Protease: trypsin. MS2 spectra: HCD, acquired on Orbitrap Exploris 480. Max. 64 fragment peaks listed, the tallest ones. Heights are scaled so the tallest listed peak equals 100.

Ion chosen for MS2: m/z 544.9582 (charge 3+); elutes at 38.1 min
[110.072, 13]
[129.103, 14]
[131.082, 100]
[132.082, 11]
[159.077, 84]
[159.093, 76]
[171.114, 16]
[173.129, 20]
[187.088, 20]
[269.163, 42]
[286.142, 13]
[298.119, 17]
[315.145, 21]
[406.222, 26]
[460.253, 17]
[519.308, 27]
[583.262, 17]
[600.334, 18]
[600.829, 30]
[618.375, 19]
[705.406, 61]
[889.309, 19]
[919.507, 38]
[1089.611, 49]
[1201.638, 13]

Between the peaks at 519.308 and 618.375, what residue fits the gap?
They sit 99.067 apart, and that matches valine (V) (residue mass 99.068).

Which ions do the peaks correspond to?
- 110.072: immonium H
- 131.082: a2
- 159.077: b2
- 159.093: immonium W
- 171.114: internal GL
- 269.163: y2
- 286.142: internal GLD
- 315.145: internal WQ
- 406.222: y3
- 460.253: y8++
- 519.308: y4
- 583.262: b6-H2O
- 600.334: y11-H2O++
- 600.829: y11-NH3++
- 618.375: y5
- 705.406: y6
- 919.507: y8
- 1089.611: y10

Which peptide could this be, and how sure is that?
SAAWQGLDVSVLHHL (0.99)

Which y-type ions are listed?
y2, y3, y4, y5, y6, y8 and y10.

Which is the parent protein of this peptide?
DUF1015 family protein (GFC01_14640, A0A6N7ITR5, Desulfofundulus thermobenzoicus), residues 422 to 436 (shared; other genes: 1).